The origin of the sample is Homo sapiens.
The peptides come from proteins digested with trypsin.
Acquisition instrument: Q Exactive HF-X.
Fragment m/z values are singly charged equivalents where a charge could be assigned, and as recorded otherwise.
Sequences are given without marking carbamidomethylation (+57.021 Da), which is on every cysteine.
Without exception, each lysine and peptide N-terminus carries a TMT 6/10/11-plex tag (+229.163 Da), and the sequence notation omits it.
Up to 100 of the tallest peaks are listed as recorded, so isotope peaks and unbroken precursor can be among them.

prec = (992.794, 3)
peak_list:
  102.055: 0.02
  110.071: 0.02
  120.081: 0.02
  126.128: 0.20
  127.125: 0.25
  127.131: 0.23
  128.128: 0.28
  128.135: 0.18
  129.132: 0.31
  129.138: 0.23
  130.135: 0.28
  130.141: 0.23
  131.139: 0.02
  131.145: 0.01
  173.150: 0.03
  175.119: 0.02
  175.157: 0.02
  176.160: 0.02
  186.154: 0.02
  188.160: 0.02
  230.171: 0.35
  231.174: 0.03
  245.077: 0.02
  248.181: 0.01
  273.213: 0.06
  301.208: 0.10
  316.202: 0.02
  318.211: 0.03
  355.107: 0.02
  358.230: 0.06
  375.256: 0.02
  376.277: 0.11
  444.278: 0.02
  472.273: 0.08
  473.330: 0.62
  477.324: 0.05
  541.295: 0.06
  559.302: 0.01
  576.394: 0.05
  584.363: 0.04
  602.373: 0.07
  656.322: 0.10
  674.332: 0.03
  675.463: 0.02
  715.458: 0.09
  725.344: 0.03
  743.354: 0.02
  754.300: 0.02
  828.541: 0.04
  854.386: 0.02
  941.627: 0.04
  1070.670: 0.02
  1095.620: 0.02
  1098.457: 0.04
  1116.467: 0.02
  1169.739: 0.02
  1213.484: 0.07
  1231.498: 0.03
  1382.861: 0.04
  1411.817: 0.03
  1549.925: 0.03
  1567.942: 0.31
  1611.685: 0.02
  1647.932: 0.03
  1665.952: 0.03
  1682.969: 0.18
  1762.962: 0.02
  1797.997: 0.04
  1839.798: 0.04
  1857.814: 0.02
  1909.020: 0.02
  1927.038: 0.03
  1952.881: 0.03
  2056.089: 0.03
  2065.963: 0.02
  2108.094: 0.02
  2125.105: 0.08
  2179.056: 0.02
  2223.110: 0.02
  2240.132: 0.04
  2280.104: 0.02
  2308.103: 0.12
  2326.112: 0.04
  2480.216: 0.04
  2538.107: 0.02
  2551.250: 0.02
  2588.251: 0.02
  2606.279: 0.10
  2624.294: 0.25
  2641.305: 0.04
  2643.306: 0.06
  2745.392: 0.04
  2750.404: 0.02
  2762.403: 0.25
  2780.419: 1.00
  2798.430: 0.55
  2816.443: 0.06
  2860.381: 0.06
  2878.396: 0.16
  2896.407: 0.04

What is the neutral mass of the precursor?
Neutral mass: 2975.360 Da; formula: (m/z − 1.00728) × 3.

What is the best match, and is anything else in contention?
AGNS(ph)DS(ph)EEDDANGRVELILEPK
Chance of being right: 0.99

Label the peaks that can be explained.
{"102.06": "immonium E", "126.13": "tag reporter", "127.13": "tag reporter", "127.13": "tag reporter", "128.13": "tag reporter", "128.14": "tag reporter", "129.13": "tag reporter", "129.14": "tag reporter", "130.14": "tag reporter", "130.14": "tag reporter", "131.14": "tag reporter", "131.15": "tag reporter", "230.17": "intact tag", "231.17": "intact tag 13C", "273.21": "a1", "301.21": "b1", "358.23": "b2", "376.28": "y1", "444.28": "a3", "472.27": "b3", "473.33": "y2", "541.30": "b4-H3PO4", "584.36": "y3-H2O", "602.37": "y3", "656.32": "b5-H3PO4", "715.46": "y4", "754.30": "b5", "828.54": "y5", "941.63": "y6", "1070.67": "y7", "1169.74": "y8", "1382.86": "y10", "1549.93": "y12-H2O", "1567.94": "y12", "1665.95": "y13-NH3", "1682.97": "y13", "1798.00": "y14", "1909.02": "y15-H2O", "1927.04": "y15", "2056.09": "y16", "2125.11": "y17-H3PO4", "2240.13": "y18-H3PO4"}

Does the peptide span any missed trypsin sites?
Yes: after R14 (1 in all).

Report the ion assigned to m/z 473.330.
What appears at m/z 473.330 is y2, namely the last 2 residues (PK), charge 1+.